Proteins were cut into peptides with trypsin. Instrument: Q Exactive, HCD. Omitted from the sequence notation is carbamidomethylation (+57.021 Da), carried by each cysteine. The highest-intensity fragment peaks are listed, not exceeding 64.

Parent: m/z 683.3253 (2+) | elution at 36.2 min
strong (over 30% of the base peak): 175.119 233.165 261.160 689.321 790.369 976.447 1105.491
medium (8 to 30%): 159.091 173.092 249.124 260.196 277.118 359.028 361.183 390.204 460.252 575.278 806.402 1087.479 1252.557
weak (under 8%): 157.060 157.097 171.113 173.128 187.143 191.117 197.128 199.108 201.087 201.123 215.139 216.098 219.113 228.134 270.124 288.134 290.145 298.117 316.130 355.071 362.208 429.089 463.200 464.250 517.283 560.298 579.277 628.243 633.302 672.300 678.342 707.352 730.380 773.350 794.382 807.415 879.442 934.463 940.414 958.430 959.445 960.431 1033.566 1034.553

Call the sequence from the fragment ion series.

A precursor at m/z 683.3253 with charge 2+ means a neutral mass of 1364.636 Da.

For the y series, read from the C-terminus and start from water plus a proton (19.018):
y1 175.119: +156.101 = R
y2 290.145: +115.026 = D
y3 361.183: +71.038 = A
y4 460.252: +99.069 = V
y5 575.278: +115.026 = D
y6 689.321: +114.043 = N
y7 790.369: +101.048 = T
y8 976.447: +186.078 = W
y9 1105.491: +129.044 = E
y10 1252.557: +147.066 = F
Interval from the last y ion to the full peptide (MH+): 113.09 = L/I

With a proton (1.007) as the starting point, the b ladder from the N-terminus reads:
b2 261.160: +260.153 = maybe F + L/I; order not shown
b3 390.204: +129.044 = E

The peptide LFEWTNDVADR is the match, with a theoretical mass of 1364.636 Da. The ladders do not distinguish L from I.

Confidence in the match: confident
Fragment annotation: 159.091: immonium W | 171.113: internal VA | 175.119: y1 | 216.098: internal TN | 233.165: a2 | 249.124: internal FE-CO | 261.160: b2 | 270.124: internal WT-H2O | 277.118: internal FE | 288.134: internal WT | 290.145: y2 | 298.117: internal EW-H2O | 316.130: internal EW | 361.183: y3 | 362.208: a3 | 390.204: b3 | 460.252: y4 | 463.200: internal FEW | 575.278: y5 | 672.300: y6-NH3 | 689.321: y6 | 790.369: y7 | 958.430: y8-H2O | 976.447: y8 | 1087.479: y9-H2O | 1105.491: y9 | 1252.557: y10